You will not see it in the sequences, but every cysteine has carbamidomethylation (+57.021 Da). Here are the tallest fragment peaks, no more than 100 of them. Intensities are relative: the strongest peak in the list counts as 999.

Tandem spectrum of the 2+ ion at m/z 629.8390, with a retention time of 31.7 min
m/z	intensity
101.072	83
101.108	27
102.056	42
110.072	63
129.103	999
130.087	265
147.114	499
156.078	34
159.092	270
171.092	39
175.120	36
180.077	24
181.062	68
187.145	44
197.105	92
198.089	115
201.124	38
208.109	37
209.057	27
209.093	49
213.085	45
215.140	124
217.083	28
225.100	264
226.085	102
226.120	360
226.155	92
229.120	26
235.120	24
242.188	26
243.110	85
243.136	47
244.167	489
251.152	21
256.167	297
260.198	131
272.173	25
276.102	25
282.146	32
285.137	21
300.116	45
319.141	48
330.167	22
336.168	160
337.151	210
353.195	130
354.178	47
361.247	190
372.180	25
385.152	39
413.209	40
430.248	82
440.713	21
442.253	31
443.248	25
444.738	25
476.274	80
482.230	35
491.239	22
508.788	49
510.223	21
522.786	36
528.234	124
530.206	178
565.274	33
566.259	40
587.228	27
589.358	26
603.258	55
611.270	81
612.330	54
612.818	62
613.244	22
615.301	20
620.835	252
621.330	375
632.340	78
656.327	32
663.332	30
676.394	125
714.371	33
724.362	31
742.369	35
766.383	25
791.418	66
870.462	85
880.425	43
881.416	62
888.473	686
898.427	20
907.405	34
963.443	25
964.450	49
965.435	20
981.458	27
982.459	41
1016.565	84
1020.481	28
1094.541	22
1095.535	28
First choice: QNKPDSLDTLK (prob. 99%)
Modifications: none
Molecular formula: C53H91N15O20
Theoretical neutral mass: 1257.6565 Da
Precursor mass error: +5.5 ppm
Matched intensity: 57%
Bond coverage: 9 of 10
Organism: Candida albicans
Observed mass: 1257.663 Da
Residues whose order the peaks leave open: Q1-N2
Annotated peaks: a1 101.072, imm. K 101.108, y1-H2O 129.103, y1-NH3 130.087, y1 147.114, int. TL-CO 187.145, int. SL 201.124, int. TL 215.140, int. DT 217.083, b2-H2O 225.100, b2-NH3 226.085, int. KP 226.155, int. LD 229.120, y2-H2O 242.188, b2 243.110, y2 260.198, int. LDT 330.167, b3-H2O 353.195, b3-NH3 354.178, y3 361.247, b8-H2O(2+) 440.713, y8(2+) 444.738, y4 476.274, b9-H2O(2+) 491.239, y9(2+) 508.788, int. PDSLD 528.234, b5-H2O 565.274, b5-NH3 566.259, y5 589.358, p-H2O(2+) 620.835, p-NH3(2+) 621.330, y6 676.394, b7-NH3 766.383, y7 791.418, y8-H2O 870.462, b8-H2O 880.425, y8 888.473, b8 898.427, b9-NH3 982.459, y9 1016.565, b10-NH3 1095.535

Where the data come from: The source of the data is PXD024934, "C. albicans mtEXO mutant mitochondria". The sample was sourced from Candida albicans. Sample conditions: material: isolated mitochondria; extract: FASP trypsin digest. Proteolysis: trypsin. Mass spectrometer LTQ Orbitrap Elite, fragmentation HCD.